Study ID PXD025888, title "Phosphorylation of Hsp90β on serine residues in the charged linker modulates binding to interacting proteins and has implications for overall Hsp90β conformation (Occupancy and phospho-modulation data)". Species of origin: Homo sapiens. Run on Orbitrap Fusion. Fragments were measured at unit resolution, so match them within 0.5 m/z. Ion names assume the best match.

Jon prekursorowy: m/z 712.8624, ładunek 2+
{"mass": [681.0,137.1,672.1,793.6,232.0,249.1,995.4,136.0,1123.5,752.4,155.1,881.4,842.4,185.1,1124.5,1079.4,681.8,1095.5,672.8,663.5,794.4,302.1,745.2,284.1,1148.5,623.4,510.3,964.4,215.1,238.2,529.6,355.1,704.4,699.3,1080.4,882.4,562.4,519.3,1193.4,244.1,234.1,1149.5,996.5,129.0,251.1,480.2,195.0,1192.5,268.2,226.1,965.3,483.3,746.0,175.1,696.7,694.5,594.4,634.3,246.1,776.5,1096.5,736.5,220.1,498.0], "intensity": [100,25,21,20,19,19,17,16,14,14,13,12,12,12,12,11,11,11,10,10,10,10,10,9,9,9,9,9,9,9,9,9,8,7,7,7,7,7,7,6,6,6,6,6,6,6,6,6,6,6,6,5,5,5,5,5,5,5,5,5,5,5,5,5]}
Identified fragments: 155.1 -> y1 +K(+8), 302.1 -> y2 +M(ox), 268.2 -> b2 +TR(+10), 510.3 -> b4 +LE, 623.4 -> b5 +L, 752.4 -> b6 +E, 881.4 -> b7 +E, 995.4 -> b8 +N, 1123.5 -> b9 +Q, 137.1 -> y1-H2O, 284.1 -> y2-H2O, 251.1 -> b2-NH3, 1095.5 -> a9, 882.4 -> b7 M+1, 996.5 -> b8 M+1, 1124.5 -> b9 M+1
Top hit: TR(+10)LELEENQM(ox)K(+8), probability 0.99
Molecular formula: C45[13C]12H99N11[15N]6O22S
Precursor mass error: +0.5 ppm
Explained intensity: 27%
Protein: ATP-binding cassette sub-family F member 2 (ABCF2, Q9UG63)
Residues: 316-326
Taxon: Homo sapiens
Observed mass: 1423.710 Da